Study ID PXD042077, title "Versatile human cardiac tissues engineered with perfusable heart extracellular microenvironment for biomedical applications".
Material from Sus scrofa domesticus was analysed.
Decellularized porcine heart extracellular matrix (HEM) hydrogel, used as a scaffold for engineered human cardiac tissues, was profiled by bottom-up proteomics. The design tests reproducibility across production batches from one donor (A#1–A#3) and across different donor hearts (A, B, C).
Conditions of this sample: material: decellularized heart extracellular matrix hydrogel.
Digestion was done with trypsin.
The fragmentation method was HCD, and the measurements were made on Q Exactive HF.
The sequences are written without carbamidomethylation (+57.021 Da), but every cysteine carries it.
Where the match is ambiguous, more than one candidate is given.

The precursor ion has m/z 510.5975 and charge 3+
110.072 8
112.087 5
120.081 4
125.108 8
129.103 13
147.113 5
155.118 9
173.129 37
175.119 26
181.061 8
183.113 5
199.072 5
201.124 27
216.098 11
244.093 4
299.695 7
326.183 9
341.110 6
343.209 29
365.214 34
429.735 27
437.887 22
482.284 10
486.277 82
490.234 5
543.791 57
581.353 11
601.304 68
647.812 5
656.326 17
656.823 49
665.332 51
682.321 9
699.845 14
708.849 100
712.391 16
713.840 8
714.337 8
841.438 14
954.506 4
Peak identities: 175.119 y1 +R | 343.209 y3 +PA | 299.695 y5++ +VR | 365.214 y6++ +M | 429.735 y7++ +E | 486.277 y8++ +L | 543.791 y9++ +D | 601.304 y10++ +D | 665.332 y11++ +Q | 708.849 y12++ +S | 201.124 b2 +LS | 326.183 y3-NH3 | 482.284 y4-NH3 | 581.353 y5-NH3 | 712.391 y6-NH3 | 841.438 y7-NH3 | 656.326 y11-H2O++ | 656.823 y11-NH3++ | 699.845 y12-H2O++ | 183.113 b2-H2O | 173.129 a2 | 216.098 internal SQ | 244.093 internal QD | 112.087 immonium R-NH3
Top candidate: LSQDDLEMVRPAR
Assignment confidence: very high
Other contenders: none in contention
Modifications: none
Elemental formula: C63H108N20O22S
Monoisotopic mass: 1528.7668 Da
Matched intensity: 85%
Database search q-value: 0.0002